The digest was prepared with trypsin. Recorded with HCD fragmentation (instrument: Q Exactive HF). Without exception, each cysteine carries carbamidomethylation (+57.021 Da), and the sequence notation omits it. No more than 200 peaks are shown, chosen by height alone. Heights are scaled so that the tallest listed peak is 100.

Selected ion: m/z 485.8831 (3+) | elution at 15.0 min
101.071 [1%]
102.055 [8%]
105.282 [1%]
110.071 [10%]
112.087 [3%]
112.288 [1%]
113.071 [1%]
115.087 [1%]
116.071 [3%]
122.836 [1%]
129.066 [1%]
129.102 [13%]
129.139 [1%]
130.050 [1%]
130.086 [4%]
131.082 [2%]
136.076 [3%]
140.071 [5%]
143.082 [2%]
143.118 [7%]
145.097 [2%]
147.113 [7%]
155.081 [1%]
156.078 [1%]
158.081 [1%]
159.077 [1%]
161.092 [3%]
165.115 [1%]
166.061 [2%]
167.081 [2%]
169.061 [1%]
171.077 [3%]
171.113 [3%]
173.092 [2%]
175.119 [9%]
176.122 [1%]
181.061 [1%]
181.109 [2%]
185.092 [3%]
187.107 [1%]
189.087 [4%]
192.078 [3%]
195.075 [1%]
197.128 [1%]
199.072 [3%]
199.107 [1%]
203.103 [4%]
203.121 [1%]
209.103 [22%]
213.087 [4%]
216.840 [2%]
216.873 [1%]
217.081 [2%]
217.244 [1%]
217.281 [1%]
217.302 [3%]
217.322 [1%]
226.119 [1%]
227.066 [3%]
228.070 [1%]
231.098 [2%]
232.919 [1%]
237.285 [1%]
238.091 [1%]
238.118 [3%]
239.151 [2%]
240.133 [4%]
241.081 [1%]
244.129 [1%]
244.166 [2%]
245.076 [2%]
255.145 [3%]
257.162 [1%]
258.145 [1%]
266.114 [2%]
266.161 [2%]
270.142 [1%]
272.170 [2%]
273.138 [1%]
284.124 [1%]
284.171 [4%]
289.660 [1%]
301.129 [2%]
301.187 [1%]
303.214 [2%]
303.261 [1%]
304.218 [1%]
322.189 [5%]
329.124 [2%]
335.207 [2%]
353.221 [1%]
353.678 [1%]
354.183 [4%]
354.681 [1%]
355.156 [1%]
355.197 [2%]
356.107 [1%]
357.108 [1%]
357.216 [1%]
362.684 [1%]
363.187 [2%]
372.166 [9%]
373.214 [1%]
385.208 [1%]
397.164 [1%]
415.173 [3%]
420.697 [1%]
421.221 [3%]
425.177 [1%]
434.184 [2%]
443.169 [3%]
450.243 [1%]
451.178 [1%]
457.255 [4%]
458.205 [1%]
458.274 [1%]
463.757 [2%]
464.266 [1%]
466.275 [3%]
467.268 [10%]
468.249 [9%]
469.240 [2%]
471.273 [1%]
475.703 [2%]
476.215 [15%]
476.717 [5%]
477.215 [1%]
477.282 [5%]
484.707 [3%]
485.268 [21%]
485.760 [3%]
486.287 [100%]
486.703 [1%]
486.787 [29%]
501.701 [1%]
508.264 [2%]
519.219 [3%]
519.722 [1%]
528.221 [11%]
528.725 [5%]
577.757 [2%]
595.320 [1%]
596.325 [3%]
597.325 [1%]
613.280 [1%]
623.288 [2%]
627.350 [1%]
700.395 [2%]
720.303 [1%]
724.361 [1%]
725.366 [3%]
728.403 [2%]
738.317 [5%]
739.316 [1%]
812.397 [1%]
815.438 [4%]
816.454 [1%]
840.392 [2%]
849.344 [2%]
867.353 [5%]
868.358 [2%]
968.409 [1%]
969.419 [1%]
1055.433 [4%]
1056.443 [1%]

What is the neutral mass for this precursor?
Multiplying (m/z − 1.00728) by 3 gives a neutral mass of 1454.627 Da.

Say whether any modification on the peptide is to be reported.
The answer is no.

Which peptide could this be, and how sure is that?
ETAVSTEDDSHHK (firm, 99%)

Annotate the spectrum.
mz,ion
102.055,a1
110.071,immonium H
129.102,y1-H2O
130.086,y1-NH3
147.113,y1
203.103,a2
213.087,b2-H2O
231.098,b2
240.133,internal AVS-H2O
258.145,internal AVS
266.161,y2-H2O
284.124,b3-H2O
284.171,y2
425.177,y7-H2O(2+)
434.184,y7(2+)
475.703,y8-H2O(2+)
508.264,y4
519.219,y9-H2O(2+)
519.722,y9-H2O(2+) 13C
528.221,y9(2+)
528.725,y9(2+) 13C
577.757,y10(2+)
613.280,y11(2+)
623.288,y5
720.303,y6-H2O
738.317,y6
739.316,y6 13C
849.344,y7-H2O
867.353,y7
868.358,y7 13C
968.409,y8
969.419,y8 13C
1055.433,y9
1056.443,y9 13C

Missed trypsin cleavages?
No missed cleavages.

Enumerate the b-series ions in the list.
b2.

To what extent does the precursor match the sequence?
The calculated m/z comes out at 485.8831, for an error of +0.1 ppm.

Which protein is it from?
SPARC-like protein 1 (SPARCL1, Q14515), residues 55 to 67.